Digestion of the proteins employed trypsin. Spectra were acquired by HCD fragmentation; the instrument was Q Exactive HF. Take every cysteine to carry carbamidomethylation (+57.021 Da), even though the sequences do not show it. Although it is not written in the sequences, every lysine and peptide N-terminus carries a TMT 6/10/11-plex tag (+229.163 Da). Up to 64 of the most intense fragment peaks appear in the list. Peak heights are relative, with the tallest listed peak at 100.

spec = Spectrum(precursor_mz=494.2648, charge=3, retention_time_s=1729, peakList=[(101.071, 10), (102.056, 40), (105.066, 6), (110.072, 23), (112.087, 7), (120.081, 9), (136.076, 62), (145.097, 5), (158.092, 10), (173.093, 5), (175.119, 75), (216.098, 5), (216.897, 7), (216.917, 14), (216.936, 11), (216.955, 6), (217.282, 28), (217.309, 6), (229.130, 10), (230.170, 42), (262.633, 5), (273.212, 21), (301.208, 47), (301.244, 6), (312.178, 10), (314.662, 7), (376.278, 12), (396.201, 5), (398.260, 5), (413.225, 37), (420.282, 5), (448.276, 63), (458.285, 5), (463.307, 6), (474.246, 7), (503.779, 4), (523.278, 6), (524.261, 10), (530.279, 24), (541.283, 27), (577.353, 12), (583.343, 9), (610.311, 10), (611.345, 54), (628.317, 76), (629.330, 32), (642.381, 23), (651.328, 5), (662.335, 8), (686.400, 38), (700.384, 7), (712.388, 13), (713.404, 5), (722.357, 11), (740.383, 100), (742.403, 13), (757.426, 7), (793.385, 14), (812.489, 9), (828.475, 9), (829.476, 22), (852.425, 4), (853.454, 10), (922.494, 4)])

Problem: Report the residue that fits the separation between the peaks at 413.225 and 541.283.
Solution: Delta = 128.058; match: glutamine (Q) (residue mass 128.059).

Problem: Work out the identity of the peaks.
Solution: 740.383: b4 | 628.317: y5 | 175.119: y1 | 448.276: b2 | 136.076: immonium Y | 611.345: b3 | 301.208: b1 | 230.170: whole tag | 102.056: immonium E | 413.225: y3 | 541.283: y4 | 110.072: immonium H | 273.212: a1 | 712.388: a4 | 312.178: y2 | 158.092: y1-NH3 | 101.071: immonium Q | 524.261: y4-NH3 | 610.311: y5-H2O | 583.343: a3 | 120.081: immonium F | 314.662: y5^2 | 112.087: immonium R-NH3 | 523.278: y4-H2O | 216.098: int SQ | 262.633: y4-NH3^2 | 420.282: a2 | 396.201: y3-NH3 | 852.425: y7-H2O | 922.494: b6-H2O

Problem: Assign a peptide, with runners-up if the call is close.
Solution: AFYELSQTHR
Chance of being right: 0.99

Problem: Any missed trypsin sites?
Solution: No missed sites.